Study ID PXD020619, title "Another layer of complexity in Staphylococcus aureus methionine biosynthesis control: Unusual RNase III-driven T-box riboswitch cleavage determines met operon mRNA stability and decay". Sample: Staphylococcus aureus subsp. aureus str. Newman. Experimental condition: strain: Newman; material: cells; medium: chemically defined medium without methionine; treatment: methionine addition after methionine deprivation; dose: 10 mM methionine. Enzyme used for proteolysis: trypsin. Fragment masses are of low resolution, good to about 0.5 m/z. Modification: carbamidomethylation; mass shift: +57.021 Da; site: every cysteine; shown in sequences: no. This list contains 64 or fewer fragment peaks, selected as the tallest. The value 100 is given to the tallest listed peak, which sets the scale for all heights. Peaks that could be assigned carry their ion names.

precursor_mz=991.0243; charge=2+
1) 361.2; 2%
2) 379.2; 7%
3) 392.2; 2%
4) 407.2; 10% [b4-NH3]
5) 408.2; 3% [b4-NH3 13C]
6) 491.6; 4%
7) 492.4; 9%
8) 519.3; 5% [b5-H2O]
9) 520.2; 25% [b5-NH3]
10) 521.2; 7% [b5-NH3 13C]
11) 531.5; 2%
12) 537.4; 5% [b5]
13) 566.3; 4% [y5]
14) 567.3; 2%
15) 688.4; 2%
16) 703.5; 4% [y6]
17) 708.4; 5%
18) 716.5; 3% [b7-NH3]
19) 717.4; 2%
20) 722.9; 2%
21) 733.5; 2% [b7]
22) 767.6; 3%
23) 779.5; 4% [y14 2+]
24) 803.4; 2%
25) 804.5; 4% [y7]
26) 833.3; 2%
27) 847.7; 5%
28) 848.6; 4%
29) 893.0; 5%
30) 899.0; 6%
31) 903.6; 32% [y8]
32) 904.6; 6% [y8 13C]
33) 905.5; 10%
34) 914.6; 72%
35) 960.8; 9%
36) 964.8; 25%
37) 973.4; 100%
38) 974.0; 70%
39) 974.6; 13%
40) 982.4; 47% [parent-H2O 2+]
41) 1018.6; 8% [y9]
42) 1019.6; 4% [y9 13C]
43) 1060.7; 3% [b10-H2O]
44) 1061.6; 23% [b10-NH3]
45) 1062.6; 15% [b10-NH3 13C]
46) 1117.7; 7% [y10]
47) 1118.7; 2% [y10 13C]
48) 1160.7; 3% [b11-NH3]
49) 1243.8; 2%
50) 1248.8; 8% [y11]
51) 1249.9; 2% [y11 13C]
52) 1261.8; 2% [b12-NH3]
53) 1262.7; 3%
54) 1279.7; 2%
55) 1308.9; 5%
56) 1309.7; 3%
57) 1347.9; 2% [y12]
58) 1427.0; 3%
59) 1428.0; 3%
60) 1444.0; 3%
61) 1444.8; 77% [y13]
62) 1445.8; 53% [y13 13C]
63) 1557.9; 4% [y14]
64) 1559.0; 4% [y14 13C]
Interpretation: QGTHLPVMVDVTHSTGR(+10)K(+8)
How sure: high, 99%
Formula: C71[13C]12H139N21[15N]6O26S | Precursor error: +0.5 ppm | Share of listed intensity explained: 49% | From protein: DAHP synthetase-chorismate mutase (NWMN_1630, A0A0H3K927) | Protein positions: 284-301 | Species: Staphylococcus aureus | Observed mass: 1980.034 Da | Residues whose order the peaks leave open: Q1-H4, S14-K18